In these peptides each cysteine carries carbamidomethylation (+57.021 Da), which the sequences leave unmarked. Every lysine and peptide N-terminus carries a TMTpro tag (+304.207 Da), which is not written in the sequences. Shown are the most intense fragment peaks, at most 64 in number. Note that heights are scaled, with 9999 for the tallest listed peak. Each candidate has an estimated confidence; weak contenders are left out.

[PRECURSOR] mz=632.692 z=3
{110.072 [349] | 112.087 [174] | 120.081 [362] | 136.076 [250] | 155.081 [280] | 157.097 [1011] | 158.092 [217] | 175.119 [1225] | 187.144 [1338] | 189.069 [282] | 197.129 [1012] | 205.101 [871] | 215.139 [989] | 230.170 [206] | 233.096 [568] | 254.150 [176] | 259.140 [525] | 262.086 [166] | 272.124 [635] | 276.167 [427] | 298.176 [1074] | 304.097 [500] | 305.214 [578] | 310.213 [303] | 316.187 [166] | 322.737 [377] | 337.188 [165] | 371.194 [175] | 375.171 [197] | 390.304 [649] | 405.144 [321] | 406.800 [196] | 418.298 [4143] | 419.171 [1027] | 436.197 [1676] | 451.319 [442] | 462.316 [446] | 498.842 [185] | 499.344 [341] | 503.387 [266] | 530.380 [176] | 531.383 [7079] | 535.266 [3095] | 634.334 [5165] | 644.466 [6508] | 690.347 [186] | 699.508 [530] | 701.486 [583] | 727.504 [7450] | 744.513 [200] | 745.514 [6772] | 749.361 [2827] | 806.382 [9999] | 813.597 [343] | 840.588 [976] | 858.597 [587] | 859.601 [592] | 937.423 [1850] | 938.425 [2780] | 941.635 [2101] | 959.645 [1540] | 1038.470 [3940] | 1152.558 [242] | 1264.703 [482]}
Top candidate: LILTLTMGDVVCTR - 99%
Mods: only the fixed ones
Matched intensity: 88%
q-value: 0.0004
Protein match: Fatty acid-binding protein, heart (LOC103048837, A0A9F5MPM9)
Protein's organism: Python bivittatus
Observed mass: 1895.054 Da
Peak identities: 806.382 -> y7; 727.504 -> b4-H2O; 531.383 -> b2; 745.514 -> b4; 644.466 -> b3; 634.334 -> y5; 418.298 -> b1; 1038.470 -> y9; 535.266 -> y4; 749.361 -> y6; 941.635 -> b6-H2O; 937.423 -> y8; 436.197 -> y3; 959.645 -> b6; 187.144 -> int. LT-CO; 175.119 -> y1; 298.176 -> int. TLT-H2O; 419.171 -> y3-NH3; 197.129 -> int. LT-H2O; 215.139 -> int. LT; 840.588 -> b5-H2O; 205.101 -> int. TM-CO; 390.304 -> a1; 272.124 -> int. GDV; 859.601 -> b5 13C; 858.597 -> b5; 305.214 -> whole tag; 233.096 -> int. TM; 259.140 -> y2-NH3; 304.097 -> int. MGD; 276.167 -> y2; 405.144 -> int. TMGD; 189.069 -> int. MG; 503.387 -> a2; 158.092 -> y1-NH3; 371.194 -> int. GDVV; 112.087 -> imm. R-NH3; 316.187 -> int. TLT; 262.086 -> int. CT

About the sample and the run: Organism of origin: Python bivittatus. Protease: trypsin. Acquired on Q Exactive HF-X. Multiply charged fragments may be listed at their singly charged m/z, since the data were charge-deconvoluted.